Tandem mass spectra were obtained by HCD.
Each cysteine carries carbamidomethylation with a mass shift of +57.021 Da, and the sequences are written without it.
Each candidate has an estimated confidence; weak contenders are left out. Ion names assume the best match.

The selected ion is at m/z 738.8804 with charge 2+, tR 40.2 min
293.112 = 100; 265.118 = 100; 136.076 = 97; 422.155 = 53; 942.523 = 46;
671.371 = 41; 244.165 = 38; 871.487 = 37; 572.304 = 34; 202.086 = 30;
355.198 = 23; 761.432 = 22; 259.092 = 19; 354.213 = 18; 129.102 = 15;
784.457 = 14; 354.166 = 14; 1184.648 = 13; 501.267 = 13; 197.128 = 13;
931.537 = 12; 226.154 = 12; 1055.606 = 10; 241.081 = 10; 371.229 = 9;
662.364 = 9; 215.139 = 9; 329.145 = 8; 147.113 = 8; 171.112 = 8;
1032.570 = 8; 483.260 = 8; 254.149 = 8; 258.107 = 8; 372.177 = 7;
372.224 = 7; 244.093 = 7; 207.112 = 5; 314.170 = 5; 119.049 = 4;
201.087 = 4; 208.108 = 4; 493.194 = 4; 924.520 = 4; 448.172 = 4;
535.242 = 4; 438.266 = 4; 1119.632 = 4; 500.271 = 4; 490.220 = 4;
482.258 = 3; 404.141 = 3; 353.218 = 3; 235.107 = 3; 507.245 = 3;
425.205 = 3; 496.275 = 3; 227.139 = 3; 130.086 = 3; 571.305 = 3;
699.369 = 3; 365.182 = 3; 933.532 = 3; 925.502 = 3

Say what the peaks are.
y(1) +K at 147.113, y(2) +P at 244.165, y(3) +Q at 372.224, y(4) +E at 501.267, y(5) +A at 572.304, y(6) +V at 671.371, y(7) +L at 784.457, y(8) +S at 871.487, y(9) +A at 942.523, y(10) +I at 1055.606, y(11) +E at 1184.648, b(2) +YE at 293.112, b(3) +E at 422.155, b(4) +I at 535.242, y(1)-H2O at 129.102, y(1)-NH3 at 130.086, y(2)-H2O at 226.154, y(2)-NH3 at 227.139, y(3)-H2O at 354.213, y(3)-NH3 at 355.198, y(4)-H2O at 483.260, y(9)-H2O at 924.520, y(9)-NH3 at 925.502, b(3)-H2O at 404.141, a(2) at 265.118, a(4) at 507.245, int. VA at 171.112, int. AE at 201.087, int. EE-H2O at 241.081, int. EQ at 258.107, int. EE at 259.092, int. EIA at 314.170, int. AEQ at 329.145, int. EEI-H2O at 354.166, int. ASLV at 371.229, int. EEI at 372.177, Imm-Y at 136.076

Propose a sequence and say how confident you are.
YEEIASLVAEQPK
Confidence in the match: secure
Runners-up: none

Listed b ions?
b2, b3 and b4.

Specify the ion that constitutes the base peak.
The signal at m/z 293.112 is annotated b(2): the first 2 residues (YE), charge 1+.